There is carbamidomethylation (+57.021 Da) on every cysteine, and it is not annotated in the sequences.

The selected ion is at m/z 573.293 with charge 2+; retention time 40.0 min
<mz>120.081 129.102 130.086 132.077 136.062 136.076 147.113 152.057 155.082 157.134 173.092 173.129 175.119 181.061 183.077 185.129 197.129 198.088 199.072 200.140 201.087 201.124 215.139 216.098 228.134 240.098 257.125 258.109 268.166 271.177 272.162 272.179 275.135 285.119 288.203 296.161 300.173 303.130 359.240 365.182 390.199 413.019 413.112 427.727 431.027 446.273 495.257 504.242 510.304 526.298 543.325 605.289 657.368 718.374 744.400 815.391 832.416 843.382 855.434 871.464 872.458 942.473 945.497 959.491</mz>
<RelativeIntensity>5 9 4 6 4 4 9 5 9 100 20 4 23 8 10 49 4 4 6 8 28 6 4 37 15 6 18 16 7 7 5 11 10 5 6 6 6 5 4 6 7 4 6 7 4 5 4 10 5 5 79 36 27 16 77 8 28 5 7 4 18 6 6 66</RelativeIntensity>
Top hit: EAINITNNEK
Posterior probability: 99%
Runners-up: none in contention
Modifications: none; Calculated mass: 1144.5724 Da; Residues the ladder does not order: E1-A2, N8-E9
Identified fragments:
y1 +K	147.11
y3 +NE	390.20
y4 +N	504.24
y5 +T	605.29
y6 +I	718.37
y7 +N	832.42
y8 +I	945.50
b2 +EA	201.09
y1-H2O	129.10
y1-NH3	130.09
y7-NH3	815.39
b2-H2O	183.08
b3-H2O	296.16
a2	173.09

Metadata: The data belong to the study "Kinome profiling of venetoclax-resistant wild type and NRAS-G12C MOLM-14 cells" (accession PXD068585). Derived from Homo sapiens. Experimental condition: strain: MOLM-14; material: cells; genotype: NRAS G12C; extract: multiplexed kinase inhibitor bead enrichment. The proteins underwent trypsin digestion. The instrument was Q Exactive HF, and the fragmentation method was HCD.